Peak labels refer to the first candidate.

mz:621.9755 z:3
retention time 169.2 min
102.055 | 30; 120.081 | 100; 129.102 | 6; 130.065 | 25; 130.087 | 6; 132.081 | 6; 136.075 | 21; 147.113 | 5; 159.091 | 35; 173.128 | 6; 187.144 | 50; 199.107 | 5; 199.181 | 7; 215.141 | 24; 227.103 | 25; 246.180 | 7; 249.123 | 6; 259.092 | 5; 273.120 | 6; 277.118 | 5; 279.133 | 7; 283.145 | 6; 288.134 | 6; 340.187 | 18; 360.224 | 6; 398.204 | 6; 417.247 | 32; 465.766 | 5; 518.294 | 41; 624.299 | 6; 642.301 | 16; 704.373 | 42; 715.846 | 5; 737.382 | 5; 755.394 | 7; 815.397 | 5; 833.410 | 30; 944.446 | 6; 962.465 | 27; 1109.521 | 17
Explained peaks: Imm-E = 102.055, Imm-F = 120.081, y1-H2O = 129.102, y1-NH3 = 130.087, y1 = 147.113, Imm-W = 159.091, a2 = 187.144, int. PE-CO = 199.107, b2 = 215.141, int. PE = 227.103, y2 = 246.180, int. FE-CO = 249.123, int. EE = 259.092, int. TGN = 273.120, int. FE = 277.118, int. WT = 288.134, int. PEL = 340.187, y3 = 360.224, b4-H2O = 398.204, y4 = 417.247, y5 = 518.294, b6-H2O = 624.299, b6 = 642.301, y6 = 704.373, y12-H2O 2+ = 715.846, b7-H2O = 737.382, b7 = 755.394, y7-H2O = 815.397, y7 = 833.410, y8-H2O = 944.446, y8 = 962.465, y9 = 1109.521
Proposed sequence: TLSNPELFEEWTGNVK
ID confidence: firm
Mods: none | Elemental formula: C84H126N20O28 | Precursor error: -0.2 ppm | Source protein: Aspartate aminotransferase, cytoplasmic (GOT1, P17174) | Species: Homo sapiens | Order not shown by the fragments: T1-L2, S3-E6

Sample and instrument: Sample source (organism): Homo sapiens. Fragmented by HCD.